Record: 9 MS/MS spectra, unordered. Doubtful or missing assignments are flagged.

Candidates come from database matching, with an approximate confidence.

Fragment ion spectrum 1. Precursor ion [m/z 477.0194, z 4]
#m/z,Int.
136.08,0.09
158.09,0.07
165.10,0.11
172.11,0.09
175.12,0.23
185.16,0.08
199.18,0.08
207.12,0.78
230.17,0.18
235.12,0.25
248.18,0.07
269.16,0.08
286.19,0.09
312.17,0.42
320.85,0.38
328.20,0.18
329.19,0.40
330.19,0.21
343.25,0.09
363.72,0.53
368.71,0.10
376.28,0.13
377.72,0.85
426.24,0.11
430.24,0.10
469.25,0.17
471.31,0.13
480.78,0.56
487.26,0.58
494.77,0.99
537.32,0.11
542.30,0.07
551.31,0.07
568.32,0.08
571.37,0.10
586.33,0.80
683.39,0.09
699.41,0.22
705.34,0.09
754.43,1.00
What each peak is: [(175.12, "y1 +R"), (329.19, "y3 +PG"), (165.10, "y3²⁺"), (430.24, "y4 +T"), (487.26, "y5 +G"), (586.33, "y6 +V"), (699.41, "y7 +I"), (343.25, "b1 +(+229.16)-L"), (471.31, "b2 +Q"), (158.09, "y1-NH3"), (312.17, "y3-NH3"), (469.25, "y5-H2O"), (568.32, "y6-H2O"), (230.17, "tag ion")]
Shortlist:
* (+229.16)-LQMEAPH(+57.02)IIVGTPGR (50%)
* (+229.16)-LQM(+57.02)EAPHIIVGTPGR (20%)
The site of the modification is ambiguous.

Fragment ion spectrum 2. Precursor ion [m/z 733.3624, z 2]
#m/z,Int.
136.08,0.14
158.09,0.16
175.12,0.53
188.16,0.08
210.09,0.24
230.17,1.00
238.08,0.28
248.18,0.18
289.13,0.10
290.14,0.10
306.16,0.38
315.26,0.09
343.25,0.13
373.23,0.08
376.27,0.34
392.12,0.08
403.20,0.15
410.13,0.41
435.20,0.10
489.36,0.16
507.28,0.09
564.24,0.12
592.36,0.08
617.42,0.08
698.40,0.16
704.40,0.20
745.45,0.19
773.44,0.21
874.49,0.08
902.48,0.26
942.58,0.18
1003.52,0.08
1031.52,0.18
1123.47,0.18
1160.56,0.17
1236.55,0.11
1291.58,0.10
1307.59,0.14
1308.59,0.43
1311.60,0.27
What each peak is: [(175.12, "y1 +R"), (306.16, "y2 +M"), (435.20, "y3 +E"), (564.24, "y4 +E"), (1123.47, "y9"), (343.25, "b1 +(+229.16)-L"), (773.44, "b5"), (902.48, "b6 +E"), (1031.52, "b7 +E"), (1160.56, "b8 +E"), (158.09, "y1-NH3"), (289.13, "y2-NH3"), (592.36, "b4-H2O"), (315.26, "a1"), (745.45, "a5"), (874.49, "a6"), (1003.52, "a7"), (136.08, "Y immonium"), (230.17, "tag ion")]
Shortlist:
* (+229.16)-LGD(-18.01)LYEEEMR (80%)

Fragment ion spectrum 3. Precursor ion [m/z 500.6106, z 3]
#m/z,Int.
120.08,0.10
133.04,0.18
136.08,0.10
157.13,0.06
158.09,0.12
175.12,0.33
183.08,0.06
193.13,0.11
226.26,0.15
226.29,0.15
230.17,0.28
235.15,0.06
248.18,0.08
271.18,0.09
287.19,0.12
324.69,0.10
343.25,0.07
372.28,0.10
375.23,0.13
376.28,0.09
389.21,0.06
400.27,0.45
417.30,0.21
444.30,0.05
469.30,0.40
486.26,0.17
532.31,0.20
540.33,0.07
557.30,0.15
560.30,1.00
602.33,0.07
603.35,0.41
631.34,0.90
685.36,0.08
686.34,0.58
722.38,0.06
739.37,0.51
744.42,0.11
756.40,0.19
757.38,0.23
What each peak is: [(175.12, "y1 +R"), (375.23, "y3 +SL"), (486.26, "y4 +E(-18.01)"), (557.30, "y5 +A"), (685.36, "y6 +Q"), (756.40, "y7 +A"), (287.19, "b1 +(+229.16)-G"), (400.27, "b2 +L"), (560.30, "b3 +C(+57.02)"), (631.34, "b4 +A"), (744.42, "b5 +I"), (158.09, "y1-NH3"), (271.18, "y2-NH3"), (739.37, "y7-NH3"), (372.28, "a2"), (532.31, "a3"), (603.35, "a4"), (183.08, "int(AE(-18.01))"), (133.04, "C(cam) immonium"), (230.17, "tag ion")]
Shortlist:
* (+229.16)-GLC(+57.02)AIAQAE(-18.01)SLR (85%)
* (+229.16)-GLC(+57.02)AIAQAES(-18.01)LR (5%)
The site of the modification is ambiguous.

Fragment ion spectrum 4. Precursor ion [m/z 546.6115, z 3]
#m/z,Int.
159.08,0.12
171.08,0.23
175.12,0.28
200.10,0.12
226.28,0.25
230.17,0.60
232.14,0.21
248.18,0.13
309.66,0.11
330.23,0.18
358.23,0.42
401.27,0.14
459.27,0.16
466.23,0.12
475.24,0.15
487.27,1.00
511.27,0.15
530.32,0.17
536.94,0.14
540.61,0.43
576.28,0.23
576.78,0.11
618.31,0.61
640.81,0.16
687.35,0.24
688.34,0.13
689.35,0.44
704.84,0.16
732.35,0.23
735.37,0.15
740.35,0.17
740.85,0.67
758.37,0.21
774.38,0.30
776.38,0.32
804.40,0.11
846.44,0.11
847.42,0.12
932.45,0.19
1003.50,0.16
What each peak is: [(175.12, "y1 +R"), (232.14, "y2 +G"), (530.32, "y4 +QR(+14.02)"), (475.24, "y9²⁺"), (576.28, "y11²⁺ +MA"), (640.81, "y12²⁺ +E"), (358.23, "b1 +(+229.16)-Q"), (487.27, "b2 +E"), (618.31, "b3 +M"), (689.35, "b4 +A"), (776.38, "b5 +S"), (847.42, "b6 +A"), (732.35, "b12²⁺"), (687.35, "y6-NH3"), (774.38, "y7-NH3"), (932.45, "y9-NH3"), (466.23, "y9-H2O²⁺"), (1003.50, "y10-NH3"), (758.37, "b5-H2O"), (330.23, "a1"), (459.27, "a2"), (540.61, "parent-H2O³⁺"), (159.08, "int(AS)"), (230.17, "tag ion")]
Shortlist:
* (+229.16)-QEMASASSSQR(+14.02)GR (85%)

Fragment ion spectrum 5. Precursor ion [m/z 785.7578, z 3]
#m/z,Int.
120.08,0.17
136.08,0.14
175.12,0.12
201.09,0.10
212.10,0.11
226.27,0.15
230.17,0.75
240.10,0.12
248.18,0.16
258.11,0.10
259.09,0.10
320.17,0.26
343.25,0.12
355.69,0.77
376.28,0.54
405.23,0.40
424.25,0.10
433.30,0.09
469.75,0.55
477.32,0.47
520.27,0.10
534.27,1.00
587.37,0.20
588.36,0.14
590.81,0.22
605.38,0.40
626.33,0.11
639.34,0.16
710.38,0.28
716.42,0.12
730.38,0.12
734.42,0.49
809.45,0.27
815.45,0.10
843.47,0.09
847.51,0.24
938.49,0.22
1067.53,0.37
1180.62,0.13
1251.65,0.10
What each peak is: [(376.28, "y1 +K(+229.16)"), (477.32, "y2 +T"), (605.38, "y3 +Q"), (734.42, "y4 +E"), (847.51, "y5 +L"), (424.25, "b1 +(+229.16)-H(+57.02)"), (639.34, "b3 +SQ"), (320.17, "b3²⁺"), (710.38, "b4 +A"), (355.69, "b4²⁺"), (809.45, "b5 +V"), (405.23, "b5²⁺"), (938.49, "b6 +E"), (469.75, "b6²⁺"), (1067.53, "b7 +E"), (534.27, "b7²⁺"), (1180.62, "b8 +L"), (590.81, "b8²⁺"), (1251.65, "b9 +A"), (626.33, "b9²⁺"), (587.37, "y3-H2O"), (588.36, "y3-NH3"), (716.42, "y4-H2O"), (201.09, "int(AE)"), (240.10, "int(EQ-H2O)"), (258.11, "int(EQ)"), (259.09, "int(EE)"), (230.17, "tag ion")]
Shortlist:
* (+229.16)-H(+57.02)SQAVEELAEQLEQTK(+229.16) (75%)

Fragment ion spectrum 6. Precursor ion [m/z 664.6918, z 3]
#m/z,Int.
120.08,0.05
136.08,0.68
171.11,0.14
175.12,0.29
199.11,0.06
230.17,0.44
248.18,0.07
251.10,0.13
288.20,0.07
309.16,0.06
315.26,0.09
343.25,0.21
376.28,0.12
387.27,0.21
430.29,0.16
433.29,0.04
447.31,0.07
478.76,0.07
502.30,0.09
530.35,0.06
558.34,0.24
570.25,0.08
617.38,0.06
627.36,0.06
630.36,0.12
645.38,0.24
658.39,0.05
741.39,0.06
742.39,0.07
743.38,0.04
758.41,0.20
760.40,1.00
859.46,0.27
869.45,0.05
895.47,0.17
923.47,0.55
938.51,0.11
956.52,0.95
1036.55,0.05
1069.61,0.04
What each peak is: [(175.12, "y1 +R"), (288.20, "y2 +L"), (387.27, "y3 +V"), (502.30, "y4 +D"), (630.36, "y5 +Q"), (758.41, "y6 +Q"), (859.46, "y7 +T"), (956.52, "y8 +P"), (478.76, "y8²⁺"), (1069.61, "y9 +I"), (343.25, "b1 +(+229.16)-I"), (430.29, "b2 +S"), (558.34, "b3 +Q"), (645.38, "b4 +S"), (760.40, "b5 +N(+0.98)"), (923.47, "b6 +Y"), (1036.55, "b7 +I"), (741.39, "y6-NH3"), (938.51, "y8-H2O"), (627.36, "b4-H2O"), (742.39, "b5-H2O"), (743.38, "b5-NH3"), (315.26, "a1"), (530.35, "a3"), (617.38, "a4"), (895.47, "a6"), (171.11, "int(PT-CO)"), (199.11, "int(PT)"), (570.25, "int(PTQQD)"), (136.08, "Y immonium"), (230.17, "tag ion")]
Shortlist:
* (+229.16)-ISQSN(+0.98)YIPTQQDVLR (99%)

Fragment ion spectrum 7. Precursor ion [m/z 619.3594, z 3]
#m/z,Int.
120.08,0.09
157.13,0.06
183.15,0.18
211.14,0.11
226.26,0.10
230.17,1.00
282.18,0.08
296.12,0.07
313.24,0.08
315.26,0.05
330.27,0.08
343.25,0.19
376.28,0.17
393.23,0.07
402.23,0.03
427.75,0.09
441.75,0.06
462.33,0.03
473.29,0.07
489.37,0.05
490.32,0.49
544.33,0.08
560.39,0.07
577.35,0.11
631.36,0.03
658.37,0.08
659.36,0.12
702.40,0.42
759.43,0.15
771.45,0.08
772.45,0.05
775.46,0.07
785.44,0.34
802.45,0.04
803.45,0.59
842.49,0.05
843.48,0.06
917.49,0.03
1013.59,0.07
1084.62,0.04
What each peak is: [(376.28, "y1 +K(+229.16)"), (473.29, "y2 +N(-17.03)"), (544.33, "y3 +A"), (659.36, "y4 +D"), (772.45, "y5 +L"), (843.48, "y6 +A"), (343.25, "b1 +(+229.16)-L"), (490.32, "b2 +F"), (702.40, "b4 +PD"), (803.45, "b5 +T"), (1013.59, "b7 +PL"), (1084.62, "b8 +A"), (785.44, "b5-H2O"), (315.26, "a1"), (462.33, "a2"), (775.46, "a5"), (183.15, "int(PL-CO)"), (211.14, "int(PL)"), (282.18, "int(PLA)"), (120.08, "F immonium"), (230.17, "tag ion")]
Shortlist:
* (+229.16)-LFPDTPLALDAN(-17.03)K(+229.16) (75%)

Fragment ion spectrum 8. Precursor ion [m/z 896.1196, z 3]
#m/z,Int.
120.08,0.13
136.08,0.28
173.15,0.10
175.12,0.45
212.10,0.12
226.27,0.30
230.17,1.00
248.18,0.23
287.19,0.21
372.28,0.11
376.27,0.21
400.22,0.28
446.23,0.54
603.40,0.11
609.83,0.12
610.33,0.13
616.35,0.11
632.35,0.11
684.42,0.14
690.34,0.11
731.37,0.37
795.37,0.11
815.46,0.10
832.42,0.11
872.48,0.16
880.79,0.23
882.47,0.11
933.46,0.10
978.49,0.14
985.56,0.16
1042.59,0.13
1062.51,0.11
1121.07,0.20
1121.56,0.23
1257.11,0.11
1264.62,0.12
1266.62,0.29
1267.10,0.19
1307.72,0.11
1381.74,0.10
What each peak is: [(175.12, "y1 +R"), (446.23, "y4 +GS(+27.99)V"), (795.37, "y7 +SFD"), (978.49, "y15²⁺"), (287.19, "b1 +(+229.16)-G"), (616.35, "b4 +LSE"), (731.37, "b5 +D"), (832.42, "b6 +T"), (933.46, "b7 +T"), (1062.51, "b8 +E"), (1121.07, "b16²⁺"), (1264.62, "y9-NH3"), (372.28, "a2"), (120.08, "F immonium"), (230.17, "tag ion")]
Shortlist:
* (+229.16)-GLSEDTTEETLK(+229.16)ESFDGS(+27.99)VR (40%)

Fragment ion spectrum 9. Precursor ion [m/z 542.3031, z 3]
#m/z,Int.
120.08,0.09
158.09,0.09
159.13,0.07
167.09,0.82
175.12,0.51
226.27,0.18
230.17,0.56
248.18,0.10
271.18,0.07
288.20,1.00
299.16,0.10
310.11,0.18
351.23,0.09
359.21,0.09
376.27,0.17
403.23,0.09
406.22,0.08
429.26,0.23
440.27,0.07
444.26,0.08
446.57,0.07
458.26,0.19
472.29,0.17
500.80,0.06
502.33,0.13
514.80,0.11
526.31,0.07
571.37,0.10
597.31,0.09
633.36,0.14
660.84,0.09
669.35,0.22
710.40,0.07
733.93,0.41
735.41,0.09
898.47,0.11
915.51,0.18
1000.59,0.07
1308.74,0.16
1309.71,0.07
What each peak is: [(175.12, "y1 +R"), (288.20, "y2 +L"), (403.23, "y3 +D"), (597.31, "y4 +H(+57.02)"), (299.16, "y4²⁺"), (915.51, "b6"), (458.26, "b6²⁺"), (514.80, "b7²⁺ +L"), (669.35, "b9²⁺ +H(+57.02)D"), (158.09, "y1-NH3"), (271.18, "y2-NH3"), (898.47, "b6-NH3"), (660.84, "b9-NH3²⁺"), (310.11, "int(H(+57.02)D)"), (230.17, "tag ion")]
Shortlist:
* (+229.16)-RTLEGELH(+57.02)DLR (75%)

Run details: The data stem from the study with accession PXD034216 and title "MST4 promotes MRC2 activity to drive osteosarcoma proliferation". Sample species: Homo sapiens. The sample: strain: SaOS-2; material: osteosarcoma cells; tmt mix: MST4 overexpression and empty vector control, three replicates each. The proteins had been digested by trypsin. Tandem mass spectra were obtained on Orbitrap Fusion by means of HCD fragmentation.